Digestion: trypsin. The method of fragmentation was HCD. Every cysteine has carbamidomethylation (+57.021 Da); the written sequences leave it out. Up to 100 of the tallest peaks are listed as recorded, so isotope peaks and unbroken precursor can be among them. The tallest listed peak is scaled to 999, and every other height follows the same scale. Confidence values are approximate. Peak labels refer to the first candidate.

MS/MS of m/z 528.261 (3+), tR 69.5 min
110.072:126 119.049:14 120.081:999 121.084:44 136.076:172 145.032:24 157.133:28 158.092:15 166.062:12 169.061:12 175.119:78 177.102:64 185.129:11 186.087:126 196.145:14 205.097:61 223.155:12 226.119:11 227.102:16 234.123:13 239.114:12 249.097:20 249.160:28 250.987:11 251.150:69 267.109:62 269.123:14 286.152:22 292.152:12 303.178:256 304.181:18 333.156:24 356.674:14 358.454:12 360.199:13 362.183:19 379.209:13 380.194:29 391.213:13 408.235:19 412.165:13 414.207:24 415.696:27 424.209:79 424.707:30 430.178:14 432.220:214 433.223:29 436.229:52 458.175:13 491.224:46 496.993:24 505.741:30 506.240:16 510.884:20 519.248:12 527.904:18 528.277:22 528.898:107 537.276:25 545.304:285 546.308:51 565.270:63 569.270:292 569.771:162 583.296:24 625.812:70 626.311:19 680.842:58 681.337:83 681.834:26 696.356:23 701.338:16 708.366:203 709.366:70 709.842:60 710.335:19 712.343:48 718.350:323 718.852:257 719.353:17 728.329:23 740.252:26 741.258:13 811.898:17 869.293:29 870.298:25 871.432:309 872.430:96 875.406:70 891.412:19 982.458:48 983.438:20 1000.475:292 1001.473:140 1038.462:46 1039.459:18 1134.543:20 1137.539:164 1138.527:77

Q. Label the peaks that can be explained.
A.
| m/z | ion |
|---|---|
| 175.119 | y1 +R |
| 303.178 | y2 +Q |
| 432.220 | y3 +E |
| 545.304 | y4 +L |
| 708.366 | y5 +Y |
| 871.432 | y6 +Y |
| 1000.475 | y7 +E |
| 1137.539 | y8 +H |
| 569.270 | y8(2+) |
| 625.812 | y9(2+) +I |
| 718.350 | y11(2+) +GQ |
| 205.097 | b2 +FG |
| 333.156 | b3 +Q |
| 583.296 | b5 +IH |
| 292.152 | b5(2+) |
| 712.343 | b6 +E |
| 356.674 | b6(2+) |
| 875.406 | b7 +Y |
| 1038.462 | b8 +Y |
| 158.092 | y1-NH3 |
| 286.152 | y2-NH3 |
| 414.207 | y3-H2O |
| 982.458 | y7-H2O |
| 983.438 | y7-NH3 |
| 680.842 | y10-H2O(2+) |
| 709.842 | y11-NH3(2+) |
| 177.102 | a2 |
| 186.087 | int. GQ |
| 223.155 | int. IH-CO |
| 239.114 | int. HE-CO |
| 249.097 | int. HE-H2O |
| 251.150 | int. IH |
| 267.109 | int. HE |
| 362.183 | int. IHE-H2O |
| 379.209 | int. QIH |
| 380.194 | int. IHE |
| 436.229 | int. GQIH |
| 110.072 | imm H |
| 120.081 | imm F |
| 136.076 | imm Y |
| 121.084 | imm F 13C |
| 304.181 | y2 13C |
| 433.223 | y3 13C |
| 546.308 | y4 13C |
| 569.771 | y8(2+) 13C |
| 626.311 | y9(2+) 13C |
| 709.366 | y5 13C |
| 718.852 | y11(2+) 13C |
| 719.353 | y11(2+) 13C2 |
| 872.430 | y6 13C |
| 1001.473 | y7 13C |
| 1039.459 | b8 13C |

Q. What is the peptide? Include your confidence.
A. FGQIHEYYLEQR
How sure: 99%

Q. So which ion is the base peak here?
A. The ion observed at m/z 120.081 is imm F. It represents the immonium ion of phenylalanine.

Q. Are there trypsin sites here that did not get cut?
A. No.